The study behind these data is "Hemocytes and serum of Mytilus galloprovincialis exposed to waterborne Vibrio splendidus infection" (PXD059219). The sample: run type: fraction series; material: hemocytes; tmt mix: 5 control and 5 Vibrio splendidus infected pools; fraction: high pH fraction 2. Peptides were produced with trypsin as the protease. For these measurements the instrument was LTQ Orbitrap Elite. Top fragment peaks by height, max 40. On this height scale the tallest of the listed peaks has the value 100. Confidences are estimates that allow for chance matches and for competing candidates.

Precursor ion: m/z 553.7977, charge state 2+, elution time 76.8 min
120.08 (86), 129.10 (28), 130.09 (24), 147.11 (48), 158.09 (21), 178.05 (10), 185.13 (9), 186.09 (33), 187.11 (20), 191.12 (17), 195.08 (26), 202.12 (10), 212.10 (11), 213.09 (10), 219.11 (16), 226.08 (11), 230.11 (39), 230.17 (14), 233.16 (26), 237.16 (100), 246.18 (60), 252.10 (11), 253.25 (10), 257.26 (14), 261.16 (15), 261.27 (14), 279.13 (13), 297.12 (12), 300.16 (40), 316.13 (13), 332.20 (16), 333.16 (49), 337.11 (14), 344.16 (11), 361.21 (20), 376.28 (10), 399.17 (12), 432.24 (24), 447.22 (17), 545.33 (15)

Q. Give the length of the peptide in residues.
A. Peptide length = 10 residues.

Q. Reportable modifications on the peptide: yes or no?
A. Modifications to report: none.

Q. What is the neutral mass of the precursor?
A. 1105.581 Da, the result of (m/z minus 1.00728) times 2.

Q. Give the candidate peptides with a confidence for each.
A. TQNAFLADVK [confident, 99%]

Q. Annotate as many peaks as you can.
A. imm. F (120.08), y(1)-H2O (129.10), y(1)-NH3 (130.09), y(1) (147.11), a(2) (202.12), b(2)-H2O (212.10), b(2)-NH3 (213.09), b(2) (230.11), y(2) (246.18), internal-LAD (300.16), internal-AFL (332.20), internal-NAF (333.16), b(3) (344.16), y(3) (361.21), y(4) (432.24), internal-FLAD (447.22), y(5) (545.33)